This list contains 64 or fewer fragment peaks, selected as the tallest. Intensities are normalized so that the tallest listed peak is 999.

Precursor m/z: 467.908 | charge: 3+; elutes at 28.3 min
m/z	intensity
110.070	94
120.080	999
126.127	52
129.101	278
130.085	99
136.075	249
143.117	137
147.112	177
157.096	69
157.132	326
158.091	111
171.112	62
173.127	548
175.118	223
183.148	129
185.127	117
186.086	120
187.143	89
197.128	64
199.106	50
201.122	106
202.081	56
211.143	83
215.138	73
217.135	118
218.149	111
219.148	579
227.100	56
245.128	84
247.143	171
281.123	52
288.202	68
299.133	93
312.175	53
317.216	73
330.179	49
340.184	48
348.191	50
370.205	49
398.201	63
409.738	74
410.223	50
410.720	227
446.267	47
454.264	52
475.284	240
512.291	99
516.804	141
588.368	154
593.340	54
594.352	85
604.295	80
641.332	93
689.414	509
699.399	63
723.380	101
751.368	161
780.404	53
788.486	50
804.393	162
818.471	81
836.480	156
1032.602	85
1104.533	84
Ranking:
#1 SLPSNVYESIHR (prob. 99%)
PTMs: none
Intensity explained: 23%
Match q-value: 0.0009
Residues whose order the peaks leave open: S1-L2, S4-V6, S9-I10
Fragment assignments: y1+ 175.118; y2+ 312.175; y4+ 512.291; y5+ 641.332; y6+ 804.393; y9+ 1104.533; b2+ 201.122; y1-NH3+ 158.091; a2+ 173.127; int. PSN-H2O 281.123; int. PSN 299.133; int. PSNV 398.201; imm. H 110.070; imm. Y 136.075
Likely interfering peptide: VFTIGTVAK/2 at m/z 468.28, with y1+ 147.112; y2+ 218.149; b2+ 247.143; y3+ 317.216; b3+ 348.191; y5+ 475.284; y6+ 588.368; y7+ 689.414; y8+ 836.480

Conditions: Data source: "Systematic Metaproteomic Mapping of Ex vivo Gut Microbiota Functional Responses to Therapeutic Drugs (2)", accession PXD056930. Recorded for this sample: organism: human gut metagenome; material: feces (ex vivo cultured gut microbiota). Digestion protease: trypsin. The spectra come from Orbitrap Exploris 480, and fragmentation was by HCD.